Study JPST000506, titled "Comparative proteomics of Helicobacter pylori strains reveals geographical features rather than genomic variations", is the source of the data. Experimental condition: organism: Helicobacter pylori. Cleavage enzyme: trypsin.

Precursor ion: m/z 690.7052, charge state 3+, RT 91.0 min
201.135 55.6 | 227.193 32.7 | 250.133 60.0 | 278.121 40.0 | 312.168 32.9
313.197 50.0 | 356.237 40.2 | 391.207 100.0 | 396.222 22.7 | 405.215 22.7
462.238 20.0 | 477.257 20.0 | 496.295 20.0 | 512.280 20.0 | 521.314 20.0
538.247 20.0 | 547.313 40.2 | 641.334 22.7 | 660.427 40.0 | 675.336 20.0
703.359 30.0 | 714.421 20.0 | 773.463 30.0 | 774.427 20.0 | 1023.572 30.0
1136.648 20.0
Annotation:
* 547.313 = y5
* 773.463 = y7
* 1023.572 = y9
* 512.280 = y9 2+
* 1136.648 = y10
* 278.121 = b2
* 391.207 = b3
* 703.359 = b7
* 774.427 = b8
* 675.336 = y12-H2O 2+
Top hit: NYLIAAGAC(cam)LYSLLESIAK [low]; alternatively NYLIAAGAC(cam)IYSLLESIAK [low]
I/L variants: identical fragment masses.
Observed mass: 2069.094 Da